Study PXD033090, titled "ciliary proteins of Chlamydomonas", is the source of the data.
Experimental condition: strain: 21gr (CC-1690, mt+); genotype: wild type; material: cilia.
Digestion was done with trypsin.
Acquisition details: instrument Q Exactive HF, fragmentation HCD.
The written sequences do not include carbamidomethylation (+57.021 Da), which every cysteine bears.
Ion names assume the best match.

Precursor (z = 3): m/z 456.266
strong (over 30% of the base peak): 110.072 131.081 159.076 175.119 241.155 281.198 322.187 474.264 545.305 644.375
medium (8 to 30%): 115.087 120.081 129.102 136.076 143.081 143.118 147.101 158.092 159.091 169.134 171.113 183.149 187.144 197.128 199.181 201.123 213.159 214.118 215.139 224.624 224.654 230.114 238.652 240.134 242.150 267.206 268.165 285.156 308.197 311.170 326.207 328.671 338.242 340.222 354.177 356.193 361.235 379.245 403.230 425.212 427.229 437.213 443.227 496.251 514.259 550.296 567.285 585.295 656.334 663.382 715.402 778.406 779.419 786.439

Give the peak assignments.
322.187 is y2; 175.119 is y1; 110.072 is immonium H; 238.652 is b4 2+; 379.245 is b3; 120.081 is immonium F; 437.213 is y3; 550.296 is y4; 778.406 is y6; 361.235 is b3-H2O; 663.382 is y5; 158.092 is y1-NH3

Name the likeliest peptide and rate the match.
HKIPIDLIDFR
Confidence: very strong
Alternative assignments: none in contention

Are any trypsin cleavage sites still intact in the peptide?
1 (after K2).

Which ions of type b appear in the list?
b3 and b4.

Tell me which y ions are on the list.
y1, y2, y3, y4, y5 and y6.

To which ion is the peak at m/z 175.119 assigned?
m/z 175.119 is identified as y1, representing the last residue (R), charge 1+.